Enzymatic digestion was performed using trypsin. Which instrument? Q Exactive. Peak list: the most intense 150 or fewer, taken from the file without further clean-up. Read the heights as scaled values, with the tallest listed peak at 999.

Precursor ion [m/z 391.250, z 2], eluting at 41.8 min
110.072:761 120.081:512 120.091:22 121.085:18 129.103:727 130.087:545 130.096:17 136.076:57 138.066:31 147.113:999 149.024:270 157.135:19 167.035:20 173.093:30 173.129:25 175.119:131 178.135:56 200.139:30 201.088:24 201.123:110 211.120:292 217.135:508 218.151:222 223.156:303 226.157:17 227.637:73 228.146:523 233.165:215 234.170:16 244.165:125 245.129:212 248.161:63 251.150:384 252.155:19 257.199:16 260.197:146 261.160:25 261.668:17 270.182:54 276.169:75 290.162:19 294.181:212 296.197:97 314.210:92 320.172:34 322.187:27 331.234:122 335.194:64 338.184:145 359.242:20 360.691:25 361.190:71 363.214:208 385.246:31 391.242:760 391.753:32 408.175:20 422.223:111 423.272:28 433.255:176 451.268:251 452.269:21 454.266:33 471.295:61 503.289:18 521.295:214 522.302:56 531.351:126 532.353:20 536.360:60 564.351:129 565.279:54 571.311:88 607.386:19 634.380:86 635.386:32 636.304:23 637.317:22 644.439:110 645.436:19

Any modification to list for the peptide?
Nope.

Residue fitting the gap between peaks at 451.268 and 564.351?
The step is 113.083; leucine or isoleucine (L/I) has residue mass 113.084 and matches it.

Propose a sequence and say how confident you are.
HLSILAK
Match confidence: secure
Other contenders: none

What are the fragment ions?
147.113 = y1, 110.072 = imm(H), 129.103 = y1-H2O, 130.087 = y1-NH3, 217.135 = b4-H2O++, 251.150 = b2, 223.156 = a2, 451.268 = b4, 218.151 = y2, 433.255 = b4-H2O, 338.184 = b3, 564.351 = b5, 531.351 = y5, 331.234 = y3, 201.123 = y2-NH3, 644.439 = y6, 314.210 = y3-NH3, 536.360 = a5, 320.172 = b3-H2O, 385.246 = internal SILA, 200.139 = y2-H2O, 423.272 = a4, 452.269 = b4 isotope, 532.353 = y5 isotope, 252.155 = b2 isotope